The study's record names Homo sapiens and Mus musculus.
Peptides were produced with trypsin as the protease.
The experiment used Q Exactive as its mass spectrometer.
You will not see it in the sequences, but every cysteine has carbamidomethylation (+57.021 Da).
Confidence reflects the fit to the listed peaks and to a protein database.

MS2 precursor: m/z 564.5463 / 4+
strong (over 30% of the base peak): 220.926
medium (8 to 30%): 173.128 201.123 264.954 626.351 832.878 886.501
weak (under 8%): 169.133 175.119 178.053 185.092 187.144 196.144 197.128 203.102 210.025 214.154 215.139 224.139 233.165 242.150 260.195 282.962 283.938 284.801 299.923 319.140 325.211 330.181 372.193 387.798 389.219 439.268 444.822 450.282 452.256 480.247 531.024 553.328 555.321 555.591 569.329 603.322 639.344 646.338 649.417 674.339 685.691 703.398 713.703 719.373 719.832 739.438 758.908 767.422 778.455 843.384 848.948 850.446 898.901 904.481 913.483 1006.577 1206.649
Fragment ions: 173.128 is a(2)+ | 175.119 is y(1)+ | 201.123 is b(2)+ | 325.211 is y(5)++ | 439.268 is y(7)++ | 450.282 is y(3)+ | 639.344 is y(11)++ | 649.417 is y(5)+ | 685.691 is y(17)+++ | 703.398 is y(12)++ | 719.373 is y(18)+++ | 758.908 is y(13)-NH3++ | 767.422 is y(13)++ | 778.455 is y(6)+ | 848.948 is y(14)++ | 904.481 is y(15)-NH3++ | 1006.577 is y(8)+ | 1206.649 is y(10)+
Candidate sequences: {"VTTEQYQKAAEEVEAKFKR": 0.99}
Modifications: none
Formula: C99H159N27O33
Matched intensity: 21%
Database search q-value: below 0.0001
Protein's organism: Homo sapiens